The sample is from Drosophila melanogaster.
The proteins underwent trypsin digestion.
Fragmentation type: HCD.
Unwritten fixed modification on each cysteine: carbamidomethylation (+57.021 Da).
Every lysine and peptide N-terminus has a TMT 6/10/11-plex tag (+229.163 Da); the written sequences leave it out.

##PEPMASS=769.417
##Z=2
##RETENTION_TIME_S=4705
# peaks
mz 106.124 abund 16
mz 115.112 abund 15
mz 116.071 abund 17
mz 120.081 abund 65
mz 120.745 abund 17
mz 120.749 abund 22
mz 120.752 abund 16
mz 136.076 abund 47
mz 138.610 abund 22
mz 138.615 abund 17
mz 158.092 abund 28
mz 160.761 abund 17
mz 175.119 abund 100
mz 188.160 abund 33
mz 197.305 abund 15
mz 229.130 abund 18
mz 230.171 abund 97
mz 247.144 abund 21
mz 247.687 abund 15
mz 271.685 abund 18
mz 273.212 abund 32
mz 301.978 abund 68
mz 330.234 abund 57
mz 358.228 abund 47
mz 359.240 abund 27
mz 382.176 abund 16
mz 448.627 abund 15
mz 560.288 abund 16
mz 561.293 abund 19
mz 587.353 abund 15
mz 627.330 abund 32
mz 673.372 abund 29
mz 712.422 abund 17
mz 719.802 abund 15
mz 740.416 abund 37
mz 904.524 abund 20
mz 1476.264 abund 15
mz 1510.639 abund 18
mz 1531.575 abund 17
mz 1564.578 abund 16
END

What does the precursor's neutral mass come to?
1536.819 Da [(m/z − 1.00728) × 2].

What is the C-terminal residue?
Arginine, i.e. R.

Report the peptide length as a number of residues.
Number of residues: 11.

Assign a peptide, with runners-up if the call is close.
QM[Oxidation]EGIFVEIAR
Conf.: 99%

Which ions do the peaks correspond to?
120.08,immonium F
158.09,y1-NH3+
175.12,y1+
229.13,y2-NH3+
230.17,intact tag
330.23,a1+
358.23,b1+
359.24,y3+
587.35,y5+
627.33,b4-CH4SO+
740.42,b5-CH4SO+
904.52,y8+

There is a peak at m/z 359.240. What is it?
At m/z 359.240 the ion is y3+, which denotes the last 3 residues (IAR), charge 1+.

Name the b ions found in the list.
b1.